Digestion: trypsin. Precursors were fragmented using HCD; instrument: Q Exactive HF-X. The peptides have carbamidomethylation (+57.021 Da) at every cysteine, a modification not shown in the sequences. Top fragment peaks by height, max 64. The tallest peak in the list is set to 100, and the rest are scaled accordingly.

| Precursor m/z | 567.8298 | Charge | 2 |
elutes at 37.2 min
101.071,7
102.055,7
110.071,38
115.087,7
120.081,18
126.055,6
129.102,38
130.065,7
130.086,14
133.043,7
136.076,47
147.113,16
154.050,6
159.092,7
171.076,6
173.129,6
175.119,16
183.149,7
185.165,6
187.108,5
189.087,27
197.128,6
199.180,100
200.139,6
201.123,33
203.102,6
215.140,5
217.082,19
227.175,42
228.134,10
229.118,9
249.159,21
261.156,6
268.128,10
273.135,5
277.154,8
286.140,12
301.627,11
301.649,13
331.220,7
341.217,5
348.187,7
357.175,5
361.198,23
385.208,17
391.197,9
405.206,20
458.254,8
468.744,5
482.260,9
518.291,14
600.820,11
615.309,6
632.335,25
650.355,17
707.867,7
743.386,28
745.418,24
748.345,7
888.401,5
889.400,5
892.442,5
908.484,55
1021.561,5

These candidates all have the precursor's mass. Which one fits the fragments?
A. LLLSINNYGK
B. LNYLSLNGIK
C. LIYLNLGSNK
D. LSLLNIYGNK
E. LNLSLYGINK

Best fit: C

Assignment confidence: confident, 99%
Peak assignments: 129.10 (y1-H2O), 130.09 (y1-NH3), 136.08 (imm. Y), 147.11 (y1), 199.18 (a2), 200.14 (internal-LN-CO), 227.18 (b2), 228.13 (internal-LN), 249.16 (internal-IY-CO), 261.16 (y2), 277.15 (internal-IY), 341.22 (internal-LNL), 348.19 (y3), 391.20 (internal-YLN), 405.21 (y4), 518.29 (y5), 615.31 (y6-NH3), 632.34 (y6), 745.42 (y7), 908.48 (y8), 1021.56 (y9)